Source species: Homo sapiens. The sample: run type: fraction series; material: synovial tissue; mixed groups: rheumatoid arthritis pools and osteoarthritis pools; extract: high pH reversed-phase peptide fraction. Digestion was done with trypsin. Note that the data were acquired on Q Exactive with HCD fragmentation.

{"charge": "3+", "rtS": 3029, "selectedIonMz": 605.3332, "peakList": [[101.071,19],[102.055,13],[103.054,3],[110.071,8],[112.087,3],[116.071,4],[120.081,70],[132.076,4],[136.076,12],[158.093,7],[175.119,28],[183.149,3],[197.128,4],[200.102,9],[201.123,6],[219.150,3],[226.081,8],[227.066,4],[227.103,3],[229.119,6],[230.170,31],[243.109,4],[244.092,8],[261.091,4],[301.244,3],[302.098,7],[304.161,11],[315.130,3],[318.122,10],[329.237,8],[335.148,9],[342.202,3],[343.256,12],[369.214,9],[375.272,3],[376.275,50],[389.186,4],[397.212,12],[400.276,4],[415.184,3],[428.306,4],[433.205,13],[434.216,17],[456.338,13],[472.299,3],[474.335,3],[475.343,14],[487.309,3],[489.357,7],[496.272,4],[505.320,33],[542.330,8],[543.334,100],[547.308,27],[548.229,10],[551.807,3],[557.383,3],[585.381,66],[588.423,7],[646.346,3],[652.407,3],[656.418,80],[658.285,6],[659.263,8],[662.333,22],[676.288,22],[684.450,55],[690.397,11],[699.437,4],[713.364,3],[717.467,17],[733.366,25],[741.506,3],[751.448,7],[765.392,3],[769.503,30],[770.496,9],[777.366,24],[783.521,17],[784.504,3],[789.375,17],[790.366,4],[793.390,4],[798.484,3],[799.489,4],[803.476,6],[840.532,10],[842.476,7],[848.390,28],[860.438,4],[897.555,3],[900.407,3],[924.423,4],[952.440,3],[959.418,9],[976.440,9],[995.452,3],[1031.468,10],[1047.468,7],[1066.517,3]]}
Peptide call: (+229.16)-ILEVVNQIQDEER (near certain, 99%)
Theoretical neutral mass: 1812.9784 Da | Explained intensity: 30%
Matched peaks:
175.119  y1
304.161  y2
433.205  y3
548.229  y4
676.288  y5
789.375  y6
1031.468  y8
343.256  b1
456.338  b2
585.381  b3
684.450  b4
783.521  b5
897.555  b6
158.093  y1-NH3
658.285  y5-H2O
659.263  y5-NH3
900.407  y7-NH3
557.383  a3
342.202  internal LEV
101.071  Q immonium
102.055  E immonium
112.087  R-NH3 immonium
230.170  intact tag